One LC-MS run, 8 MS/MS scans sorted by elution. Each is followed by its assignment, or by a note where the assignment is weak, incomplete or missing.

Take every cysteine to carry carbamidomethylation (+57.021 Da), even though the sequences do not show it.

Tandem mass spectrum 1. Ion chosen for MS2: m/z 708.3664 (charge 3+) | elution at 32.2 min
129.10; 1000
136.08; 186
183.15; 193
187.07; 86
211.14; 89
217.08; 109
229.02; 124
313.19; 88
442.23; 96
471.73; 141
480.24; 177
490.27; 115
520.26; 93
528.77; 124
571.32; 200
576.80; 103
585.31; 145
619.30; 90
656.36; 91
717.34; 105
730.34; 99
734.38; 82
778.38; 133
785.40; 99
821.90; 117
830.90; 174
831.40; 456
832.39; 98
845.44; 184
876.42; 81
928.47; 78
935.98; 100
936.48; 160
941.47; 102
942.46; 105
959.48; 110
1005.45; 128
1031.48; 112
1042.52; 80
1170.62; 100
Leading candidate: KTVKHGAGAEISTVHPEQYA
Reliability: 0.60
Peaks accounted for: 136.08 -> Imm-Y; 490.27 -> b10++; 935.98 -> b18++; 936.48 -> b18++ isotope; 1031.48 -> y9

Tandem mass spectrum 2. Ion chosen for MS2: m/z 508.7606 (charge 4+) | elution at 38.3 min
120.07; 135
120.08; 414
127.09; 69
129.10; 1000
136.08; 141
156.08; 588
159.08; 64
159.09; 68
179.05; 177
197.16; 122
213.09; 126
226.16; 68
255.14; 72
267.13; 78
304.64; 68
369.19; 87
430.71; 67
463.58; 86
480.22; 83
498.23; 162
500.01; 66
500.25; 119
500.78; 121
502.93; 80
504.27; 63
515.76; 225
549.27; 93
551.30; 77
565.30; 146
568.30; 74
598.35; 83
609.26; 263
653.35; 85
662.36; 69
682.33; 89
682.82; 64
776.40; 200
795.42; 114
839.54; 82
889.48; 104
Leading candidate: KIETWHKPDLGTQENVH
Reliability: 0.90
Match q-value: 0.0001
Species: Homo sapiens
Peaks accounted for: 156.08 -> y1; 159.09 -> Imm-W; 255.14 -> y2; 304.64 -> y5-H2O++; 369.19 -> y3; 480.22 -> y4-H2O; 498.23 -> y4; 568.30 -> b9++; 609.26 -> y5-NH3; 653.35 -> b11++; 795.42 -> b6

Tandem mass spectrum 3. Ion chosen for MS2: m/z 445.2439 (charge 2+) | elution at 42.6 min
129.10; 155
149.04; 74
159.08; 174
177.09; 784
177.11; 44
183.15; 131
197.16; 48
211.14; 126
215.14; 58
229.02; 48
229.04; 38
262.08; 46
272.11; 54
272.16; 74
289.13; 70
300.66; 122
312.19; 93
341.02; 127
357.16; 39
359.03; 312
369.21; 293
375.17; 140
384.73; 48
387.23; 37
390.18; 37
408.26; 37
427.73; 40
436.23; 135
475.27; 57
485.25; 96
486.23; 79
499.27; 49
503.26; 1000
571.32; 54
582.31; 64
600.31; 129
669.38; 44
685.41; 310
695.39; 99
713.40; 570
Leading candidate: KCTLPLTG
Reliability: 0.99
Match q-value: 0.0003
Species: Homo sapiens
Peaks accounted for: 159.08 -> y2-H2O; 177.09 -> y2; 183.15 -> int LP-CO; 211.14 -> int LP; 215.14 -> int TL; 262.08 -> int CT; 272.11 -> b2-NH3; 272.16 -> y3-H2O; 289.13 -> b2; 300.66 -> b5++; 312.19 -> int TLP; 357.16 -> int CTL-H2O; 369.21 -> y4-H2O; 375.17 -> int CTL; 387.23 -> y4; 390.18 -> b3; 436.23 -> precursor-H2O++; 475.27 -> a4; 485.25 -> b4-H2O; 486.23 -> b4-NH3; 503.26 -> b4; 582.31 -> b5-H2O; 600.31 -> b5; 685.41 -> a6; 695.39 -> b6-H2O; 713.40 -> b6

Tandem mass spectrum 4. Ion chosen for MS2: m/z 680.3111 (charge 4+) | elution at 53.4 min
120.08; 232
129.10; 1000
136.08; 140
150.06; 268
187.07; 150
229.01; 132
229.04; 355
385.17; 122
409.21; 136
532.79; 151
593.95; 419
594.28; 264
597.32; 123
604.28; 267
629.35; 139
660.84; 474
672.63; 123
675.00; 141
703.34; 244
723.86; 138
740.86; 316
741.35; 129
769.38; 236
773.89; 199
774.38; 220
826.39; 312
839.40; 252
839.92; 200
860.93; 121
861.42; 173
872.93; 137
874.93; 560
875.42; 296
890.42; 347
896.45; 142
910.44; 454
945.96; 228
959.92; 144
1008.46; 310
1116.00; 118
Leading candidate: KCTVDVPEDLREACANENAHKDF
Reliability: 0.60
Peaks accounted for: 120.08 -> Imm-F; 409.21 -> y3; 604.28 -> b5; 672.63 -> y17+++; 703.34 -> b6; 959.92 -> y16++; 1008.46 -> y17++

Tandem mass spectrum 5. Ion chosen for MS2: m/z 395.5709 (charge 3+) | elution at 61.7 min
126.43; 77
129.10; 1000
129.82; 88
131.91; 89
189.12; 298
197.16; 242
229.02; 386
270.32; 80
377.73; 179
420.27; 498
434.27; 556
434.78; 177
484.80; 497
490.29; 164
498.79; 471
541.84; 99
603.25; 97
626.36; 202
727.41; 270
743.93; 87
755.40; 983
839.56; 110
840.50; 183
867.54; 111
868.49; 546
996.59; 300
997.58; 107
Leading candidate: KIADRLGLELG
Reliability: 0.90
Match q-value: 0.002
Peaks accounted for: 189.12 -> y2; 377.73 -> b7++; 434.27 -> b8++; 490.29 -> b9-NH3++; 498.79 -> b9++; 867.54 -> b8; 996.59 -> b9

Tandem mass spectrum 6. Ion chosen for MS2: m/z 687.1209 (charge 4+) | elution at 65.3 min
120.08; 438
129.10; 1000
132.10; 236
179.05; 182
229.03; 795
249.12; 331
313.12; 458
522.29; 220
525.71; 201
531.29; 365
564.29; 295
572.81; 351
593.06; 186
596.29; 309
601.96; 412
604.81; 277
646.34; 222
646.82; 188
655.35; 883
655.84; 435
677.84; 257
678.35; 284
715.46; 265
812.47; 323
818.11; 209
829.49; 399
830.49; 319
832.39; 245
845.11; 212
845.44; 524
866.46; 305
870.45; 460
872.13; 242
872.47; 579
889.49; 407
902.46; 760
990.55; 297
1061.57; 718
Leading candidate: KCQRAGITVRM[Oxidation]VTGDNINTARAIAI
Reliability: 0.90
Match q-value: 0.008
Species: Homo sapiens
Peaks accounted for: 132.10 -> y1; 601.96 -> b16+++; 715.46 -> y7; 812.47 -> y8-NH3; 829.49 -> y8; 845.44 -> b15++; 866.46 -> y16++; 872.13 -> b24+++; 872.47 -> b24+++ isotope; 902.46 -> b16++

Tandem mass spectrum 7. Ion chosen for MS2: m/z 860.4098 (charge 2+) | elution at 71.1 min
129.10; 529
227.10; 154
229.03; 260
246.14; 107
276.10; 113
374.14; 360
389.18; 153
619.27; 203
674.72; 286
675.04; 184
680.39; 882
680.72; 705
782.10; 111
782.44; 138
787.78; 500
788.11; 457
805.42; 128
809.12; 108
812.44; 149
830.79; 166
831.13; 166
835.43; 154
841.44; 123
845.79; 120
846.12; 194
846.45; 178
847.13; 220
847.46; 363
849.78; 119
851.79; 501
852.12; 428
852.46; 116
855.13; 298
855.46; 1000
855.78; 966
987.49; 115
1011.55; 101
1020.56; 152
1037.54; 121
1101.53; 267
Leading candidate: M[Oxidation]QLKPMEINPEM[Oxidation]LN
Reliability: 0.90
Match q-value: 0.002
Species: Homo sapiens
Peaks accounted for: 246.14 -> y2; 276.10 -> b2; 389.18 -> b3; 619.27 -> y5; 987.49 -> b8; 1037.54 -> b9-CH4SO; 1101.53 -> b9

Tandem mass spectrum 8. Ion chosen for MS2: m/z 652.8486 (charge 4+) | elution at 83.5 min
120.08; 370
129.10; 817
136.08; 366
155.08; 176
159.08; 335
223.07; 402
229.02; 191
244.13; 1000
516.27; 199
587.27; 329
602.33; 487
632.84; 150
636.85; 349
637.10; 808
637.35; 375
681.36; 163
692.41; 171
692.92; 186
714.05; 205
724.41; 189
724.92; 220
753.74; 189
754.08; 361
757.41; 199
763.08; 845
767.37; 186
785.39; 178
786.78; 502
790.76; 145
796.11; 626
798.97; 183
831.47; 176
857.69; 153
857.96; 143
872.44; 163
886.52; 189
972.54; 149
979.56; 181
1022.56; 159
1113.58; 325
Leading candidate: KSQGGEPTYNVAVGRAGRVLVFVM[Oxidation]G
Reliability: 0.90
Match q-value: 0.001
Species: Homo sapiens
Peaks accounted for: 120.08 -> Imm-F; 136.08 -> Imm-Y; 159.08 -> y2-CH4SO; 223.07 -> y2; 587.27 -> b6; 602.33 -> y11-NH3++; 636.85 -> precursor-CH4SO++++; 637.10 -> precursor-CH4SO++++ isotope; 637.35 -> precursor-CH4SO++++ 2nd isotope; 681.36 -> y6; 692.41 -> y14-CH4SO++; 692.92 -> y14-CH4SO++ isotope; 714.05 -> b21+++; 724.41 -> y14++; 724.92 -> y14++ isotope; 763.08 -> b22+++; 767.37 -> b8-H2O; 785.39 -> b8; 796.11 -> b23+++

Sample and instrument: The sample was sourced from Homo sapiens. 1% sarkosyl extraction of frontal cortex, 100,000g pellet, trypsin or Lys-N digestion, stable isotope labelled standards, label-free LC-MS/MS on Orbitrap. Sample conditions: material: frontal cortex; clinical group: Alzheimer's disease. Protease: Lys-N. Instrument: Orbitrap Eclipse; fragmentation: HCD.